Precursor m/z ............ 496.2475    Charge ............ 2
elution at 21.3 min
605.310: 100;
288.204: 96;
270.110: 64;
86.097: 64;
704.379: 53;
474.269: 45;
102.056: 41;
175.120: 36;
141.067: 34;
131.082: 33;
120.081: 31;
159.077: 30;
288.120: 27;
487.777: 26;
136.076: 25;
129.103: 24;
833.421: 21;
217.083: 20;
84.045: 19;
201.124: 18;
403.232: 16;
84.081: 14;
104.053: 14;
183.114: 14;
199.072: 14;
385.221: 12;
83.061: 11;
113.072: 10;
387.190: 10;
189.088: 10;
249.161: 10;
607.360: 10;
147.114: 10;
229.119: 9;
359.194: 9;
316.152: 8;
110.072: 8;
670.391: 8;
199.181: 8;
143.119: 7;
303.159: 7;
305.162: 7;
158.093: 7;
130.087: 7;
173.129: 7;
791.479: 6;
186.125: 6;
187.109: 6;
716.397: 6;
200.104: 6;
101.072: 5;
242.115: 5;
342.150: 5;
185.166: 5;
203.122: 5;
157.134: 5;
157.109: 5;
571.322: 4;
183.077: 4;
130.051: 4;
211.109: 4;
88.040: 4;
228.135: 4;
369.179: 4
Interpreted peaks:
175.120  y1 +R
288.204  y2 +L
403.232  y3 +D
474.269  y4 +A
605.310  y5 +M
303.159  y5++
704.379  y6 +V
833.421  y7 +E
159.077  b2 +AS
288.120  b3 +E
387.190  b4 +V
157.109  y1-H2O
158.093  y1-NH3
385.221  y3-H2O
141.067  b2-H2O
270.110  b3-H2O
369.179  b4-H2O
131.082  a2
359.194  a4
189.088  SE-CO internal
199.072  SE-H2O internal
201.124  EV-CO internal
211.109  EV-H2O internal
217.083  SE internal
229.119  EV internal
316.152  SEV internal
84.045  Imm-E-H2O
86.097  Imm-L/I
88.040  Imm-D
102.056  Imm-E
104.053  Imm-M
Best hit: ASEVMADLR, 99%
Formula: C40H70N12O15S
Precursor error: +0.0 ppm
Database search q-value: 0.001

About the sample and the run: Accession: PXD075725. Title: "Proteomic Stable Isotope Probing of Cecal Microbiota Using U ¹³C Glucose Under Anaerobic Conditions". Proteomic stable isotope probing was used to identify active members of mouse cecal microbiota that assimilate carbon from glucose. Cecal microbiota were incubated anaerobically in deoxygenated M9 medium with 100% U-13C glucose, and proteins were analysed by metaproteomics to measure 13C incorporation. Experimental condition: organism: mouse cecal microbiota; treatment: 100% U-13C glucose labelling; medium: deoxygenated M9 medium with 0.3 g/L sodium thioglycolate; setting: anaerobic incubation. Digest: trypsin. Data were collected with HCD fragmentation on Orbitrap Fusion Lumos.